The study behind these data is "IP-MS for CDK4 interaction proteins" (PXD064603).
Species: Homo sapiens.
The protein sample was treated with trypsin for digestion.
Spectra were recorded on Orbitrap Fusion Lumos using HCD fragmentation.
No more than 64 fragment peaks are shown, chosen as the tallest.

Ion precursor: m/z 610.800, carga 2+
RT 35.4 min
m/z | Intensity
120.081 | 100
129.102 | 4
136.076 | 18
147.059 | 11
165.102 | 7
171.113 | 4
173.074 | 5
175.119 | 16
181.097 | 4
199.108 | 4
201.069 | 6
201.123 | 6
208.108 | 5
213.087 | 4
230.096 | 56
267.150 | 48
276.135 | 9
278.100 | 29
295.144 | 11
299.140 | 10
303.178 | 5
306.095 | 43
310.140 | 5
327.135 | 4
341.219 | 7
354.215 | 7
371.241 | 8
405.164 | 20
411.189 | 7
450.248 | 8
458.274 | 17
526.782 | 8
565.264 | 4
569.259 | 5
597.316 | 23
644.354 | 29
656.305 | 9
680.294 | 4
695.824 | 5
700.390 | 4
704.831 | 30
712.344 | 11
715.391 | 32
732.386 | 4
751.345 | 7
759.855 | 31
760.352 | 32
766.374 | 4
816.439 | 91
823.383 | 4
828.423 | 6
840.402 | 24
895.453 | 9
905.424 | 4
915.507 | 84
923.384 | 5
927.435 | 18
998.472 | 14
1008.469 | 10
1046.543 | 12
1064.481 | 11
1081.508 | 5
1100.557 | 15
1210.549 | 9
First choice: C[+71.0371]MVTAWSPVR
Confidence: high, 90%
Runners-up: none
PTMs: propionamide on C1
Monoisotopic mass: 1219.5842 Da
Bonds covered: 8 of 9
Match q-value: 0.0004
Protein: Prostaglandin F2 receptor negative regulator (PTGFRN, Q9P2B2)
Precursor neutral mass: 1219.585 Da
Stretches of unproven order: P8-V9
Annotation: 147.059 = a1; 175.119 = y1; 278.100 = a2; 306.095 = b2; 354.215 = y3-NH3; 371.241 = y3; 405.164 = b3; 458.274 = y4; 644.354 = y5; 715.391 = y6; 816.439 = y7; 915.507 = y8; 1046.543 = y9